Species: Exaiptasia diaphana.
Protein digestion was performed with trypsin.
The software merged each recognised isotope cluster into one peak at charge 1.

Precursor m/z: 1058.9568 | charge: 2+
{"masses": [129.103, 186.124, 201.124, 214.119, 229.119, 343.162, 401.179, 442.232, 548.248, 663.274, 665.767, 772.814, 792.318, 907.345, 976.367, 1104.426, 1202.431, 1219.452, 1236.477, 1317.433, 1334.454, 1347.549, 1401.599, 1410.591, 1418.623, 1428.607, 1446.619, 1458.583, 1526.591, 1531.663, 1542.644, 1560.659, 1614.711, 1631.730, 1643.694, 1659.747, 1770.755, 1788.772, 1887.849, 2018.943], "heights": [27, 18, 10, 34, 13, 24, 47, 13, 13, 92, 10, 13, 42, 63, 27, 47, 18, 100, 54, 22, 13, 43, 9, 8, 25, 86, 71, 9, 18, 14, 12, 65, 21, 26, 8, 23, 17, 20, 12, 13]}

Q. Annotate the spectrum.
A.
b3: 401.179
b4: 548.248
b5: 663.274
b6: 792.318
b7: 907.345
b10: 1317.433
b8-H3PO4: 976.367
b9-H3PO4: 1104.426
b10-H3PO4: 1219.452
b11-H3PO4: 1347.549
b12-H3PO4: 1446.619
b12-H2O: 1526.591
b13-H3PO4: 1560.659
b15-H3PO4: 1788.772
b16-H3PO4: 1887.849
int. VN-CO: 186.124
int. VE-CO: 201.124
int. VN: 214.119
int. VE: 229.119
int. NVE: 343.162
int. VNVE: 442.232

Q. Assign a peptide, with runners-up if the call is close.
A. REDFDEDS[+79.9663]QDKVNVEVI
Posterior probability: 0.99